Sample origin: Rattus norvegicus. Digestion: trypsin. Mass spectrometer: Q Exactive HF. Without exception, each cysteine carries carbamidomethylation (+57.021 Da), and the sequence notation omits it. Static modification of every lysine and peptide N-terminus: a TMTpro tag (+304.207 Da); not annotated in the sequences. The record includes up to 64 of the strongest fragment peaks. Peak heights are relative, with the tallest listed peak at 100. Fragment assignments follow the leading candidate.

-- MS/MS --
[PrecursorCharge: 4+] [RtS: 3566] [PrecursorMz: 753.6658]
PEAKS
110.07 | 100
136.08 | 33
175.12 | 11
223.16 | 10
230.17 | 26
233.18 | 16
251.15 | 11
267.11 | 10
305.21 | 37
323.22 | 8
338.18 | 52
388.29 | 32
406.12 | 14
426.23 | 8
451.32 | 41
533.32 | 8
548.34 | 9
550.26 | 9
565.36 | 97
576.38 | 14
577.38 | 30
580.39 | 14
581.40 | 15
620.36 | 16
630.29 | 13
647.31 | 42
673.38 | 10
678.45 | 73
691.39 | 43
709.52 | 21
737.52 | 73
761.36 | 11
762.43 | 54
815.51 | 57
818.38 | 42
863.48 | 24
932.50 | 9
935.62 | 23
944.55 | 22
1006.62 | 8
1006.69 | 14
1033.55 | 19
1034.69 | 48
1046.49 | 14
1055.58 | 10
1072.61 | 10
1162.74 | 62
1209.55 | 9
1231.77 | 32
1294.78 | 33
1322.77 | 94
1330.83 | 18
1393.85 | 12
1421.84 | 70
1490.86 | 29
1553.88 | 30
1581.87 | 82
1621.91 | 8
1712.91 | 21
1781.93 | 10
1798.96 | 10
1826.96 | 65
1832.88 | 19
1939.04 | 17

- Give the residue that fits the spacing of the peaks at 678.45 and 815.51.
  Gap 137.06: histidine (H), residue mass 137.06.

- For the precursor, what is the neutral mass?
  By the relation M = (m/z − 1.00728) × 4, M is 3010.634 Da.

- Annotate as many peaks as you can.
  451.32 is y1 +K, 565.36 is y2 +N, 678.45 is y3 +L, 815.51 is y4 +H, 944.55 is y5 +E, 1072.61 is y6 +Q, 737.52 is b1 +K, 935.62 is b3 +PT, 1034.69 is b4 +V, 1162.74 is b5 +Q, 1322.77 is b6 +C, 1421.84 is b7 +V, 1581.87 is b8 +C, 1712.91 is b9 +M, 1826.96 is b10 +N, 548.34 is y2-NH3, 1055.58 is y6-NH3, 1832.88 is y12-NH3, 709.52 is a1, 1006.69 is a4, 1294.78 is a6, 1393.85 is a7, 1553.88 is a8, 1798.96 is a10, 223.16 is int. HL-CO, 251.15 is int. HL, 267.11 is int. EH, 406.12 is int. CMN, 426.23 is int. PTVQ, 110.07 is imm. H, 305.21 is whole tag

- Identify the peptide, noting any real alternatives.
  KPTVQCVCMNLQEHLNK
Confidence in the match: 99%

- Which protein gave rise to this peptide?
  Fructose-2,6-bisphosphatase TIGAR (Tigar, A0A0G2K8S8), residues 247 to 263.

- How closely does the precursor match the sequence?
  The mass error is +0.2 ppm, as the calculated m/z is 753.6657.